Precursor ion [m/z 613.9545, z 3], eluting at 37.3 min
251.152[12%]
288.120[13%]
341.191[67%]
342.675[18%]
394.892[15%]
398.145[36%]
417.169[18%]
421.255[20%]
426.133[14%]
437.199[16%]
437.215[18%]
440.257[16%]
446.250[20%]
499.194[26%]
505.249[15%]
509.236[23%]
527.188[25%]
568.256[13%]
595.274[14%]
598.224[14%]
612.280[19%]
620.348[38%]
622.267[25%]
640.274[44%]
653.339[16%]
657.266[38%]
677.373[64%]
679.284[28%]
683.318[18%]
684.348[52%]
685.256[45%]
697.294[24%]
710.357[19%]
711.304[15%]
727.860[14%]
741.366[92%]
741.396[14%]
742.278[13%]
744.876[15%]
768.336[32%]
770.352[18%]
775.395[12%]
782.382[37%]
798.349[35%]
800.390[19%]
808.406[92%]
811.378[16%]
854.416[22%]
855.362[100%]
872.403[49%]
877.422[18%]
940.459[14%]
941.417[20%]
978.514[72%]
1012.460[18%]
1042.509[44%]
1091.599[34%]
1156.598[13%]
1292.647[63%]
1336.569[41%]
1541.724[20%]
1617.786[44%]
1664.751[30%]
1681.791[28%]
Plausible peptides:
1. SAEMEHLGIMGPM[Oxidation]VHGK [99%]
Bond coverage: 11 of 16
Stretches of unproven order: S1-A2, M4-E5, P12-M13, H15-K17
Ions assigned:
b3: 288.120
y3: 341.191
y6++: 342.675
int(MEH): 398.145
int(HLGI): 421.255
y4: 440.257
int(EMEH): 527.188
y6-CH4SO: 620.348
a6: 657.266
y7-CH4SO: 677.373
y6: 684.348
b6: 685.256
y7: 741.366
b7: 798.349
y8-CH4SO: 808.406
b8: 855.362
y8: 872.403
y10-CH4SO: 978.514
y10: 1042.509
y11-CH4SO: 1091.599
y12: 1292.647
y15-CH4SO: 1617.786
y15-NH3: 1664.751
y15: 1681.791

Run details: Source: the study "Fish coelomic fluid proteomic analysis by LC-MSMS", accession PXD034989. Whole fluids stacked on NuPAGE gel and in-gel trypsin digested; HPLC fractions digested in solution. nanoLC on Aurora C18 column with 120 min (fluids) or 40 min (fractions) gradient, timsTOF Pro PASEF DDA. The digesting enzyme was trypsin. The peptides were measured on timsTOF Pro.